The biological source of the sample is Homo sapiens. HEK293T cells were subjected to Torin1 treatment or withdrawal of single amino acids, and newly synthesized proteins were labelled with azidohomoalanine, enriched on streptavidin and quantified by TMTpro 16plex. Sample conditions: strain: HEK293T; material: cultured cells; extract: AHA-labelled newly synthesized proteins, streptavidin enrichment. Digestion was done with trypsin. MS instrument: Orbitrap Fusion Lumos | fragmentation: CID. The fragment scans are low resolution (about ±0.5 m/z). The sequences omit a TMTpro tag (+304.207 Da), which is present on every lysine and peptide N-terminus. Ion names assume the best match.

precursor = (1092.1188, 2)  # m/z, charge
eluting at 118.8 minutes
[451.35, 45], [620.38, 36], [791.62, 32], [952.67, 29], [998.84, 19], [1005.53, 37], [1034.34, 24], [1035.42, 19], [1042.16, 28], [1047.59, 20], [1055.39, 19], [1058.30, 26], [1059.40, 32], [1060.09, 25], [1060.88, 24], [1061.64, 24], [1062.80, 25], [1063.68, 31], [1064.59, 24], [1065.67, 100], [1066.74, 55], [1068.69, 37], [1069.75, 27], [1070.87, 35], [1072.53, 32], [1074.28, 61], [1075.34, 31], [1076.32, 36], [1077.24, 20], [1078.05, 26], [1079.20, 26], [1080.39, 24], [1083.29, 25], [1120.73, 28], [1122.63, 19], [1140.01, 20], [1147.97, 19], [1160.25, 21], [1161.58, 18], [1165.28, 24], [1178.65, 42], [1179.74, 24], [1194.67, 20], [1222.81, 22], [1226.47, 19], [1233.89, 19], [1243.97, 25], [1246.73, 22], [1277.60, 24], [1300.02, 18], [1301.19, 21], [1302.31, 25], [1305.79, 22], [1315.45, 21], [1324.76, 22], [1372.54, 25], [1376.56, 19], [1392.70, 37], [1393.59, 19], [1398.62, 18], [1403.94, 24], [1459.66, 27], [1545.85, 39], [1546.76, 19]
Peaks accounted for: y1 at 451.35 | y4 at 791.62 | y6 at 1005.53 | y7 at 1120.73 | y8 at 1233.89 | b3 at 620.38 | b6 at 1063.68 | b7 at 1178.65 | b8 at 1277.60 | b9 at 1392.70 | b7-NH3 at 1161.58 | precursor-H2O^2 at 1083.29 | b6 iso1 at 1064.59 | b7 iso1 at 1179.74 | b9 iso1 at 1393.59
Candidate: SLDW(+15.99)QIDVDLLNK [tentative]
Observed mass: 2182.223 Da